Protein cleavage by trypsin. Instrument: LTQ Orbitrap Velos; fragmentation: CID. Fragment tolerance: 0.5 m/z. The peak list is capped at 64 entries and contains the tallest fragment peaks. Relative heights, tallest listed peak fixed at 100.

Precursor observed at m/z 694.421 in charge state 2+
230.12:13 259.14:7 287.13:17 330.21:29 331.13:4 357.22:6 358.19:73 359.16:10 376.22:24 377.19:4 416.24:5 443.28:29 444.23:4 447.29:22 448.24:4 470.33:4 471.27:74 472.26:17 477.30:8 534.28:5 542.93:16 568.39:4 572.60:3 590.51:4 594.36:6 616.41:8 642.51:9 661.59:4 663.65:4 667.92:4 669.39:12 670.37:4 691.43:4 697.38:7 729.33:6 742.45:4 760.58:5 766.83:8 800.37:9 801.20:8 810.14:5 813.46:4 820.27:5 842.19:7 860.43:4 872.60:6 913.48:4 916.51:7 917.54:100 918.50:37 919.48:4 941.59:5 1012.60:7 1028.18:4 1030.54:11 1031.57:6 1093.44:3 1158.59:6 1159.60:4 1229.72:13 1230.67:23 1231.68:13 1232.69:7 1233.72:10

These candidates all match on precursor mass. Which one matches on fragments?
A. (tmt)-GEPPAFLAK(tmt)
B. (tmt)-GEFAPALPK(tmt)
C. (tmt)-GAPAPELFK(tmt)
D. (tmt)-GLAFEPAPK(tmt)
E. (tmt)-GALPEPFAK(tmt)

(tmt)-GALPEPFAK(tmt) (E). b and y ions matched: 6 for A, 4 for B, 5 for C, 5 for D and 14 for E.

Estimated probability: 0.99
What each peak is: [(917.54, "y6"), (471.27, "b3"), (358.19, "b2"), (918.50, "y6 isotope"), (330.21, "a2"), (443.28, "a3"), (376.22, "y1"), (447.29, "y2"), (472.26, "b3 isotope"), (287.13, "b1"), (669.39, "a5"), (1030.54, "y7"), (359.16, "b2 isotope"), (697.38, "b5"), (259.14, "a1"), (594.36, "y3"), (1031.57, "y7 isotope"), (941.59, "b7"), (568.39, "b4"), (448.24, "y2 isotope"), (691.43, "y4"), (377.19, "y1 isotope"), (913.48, "a7")]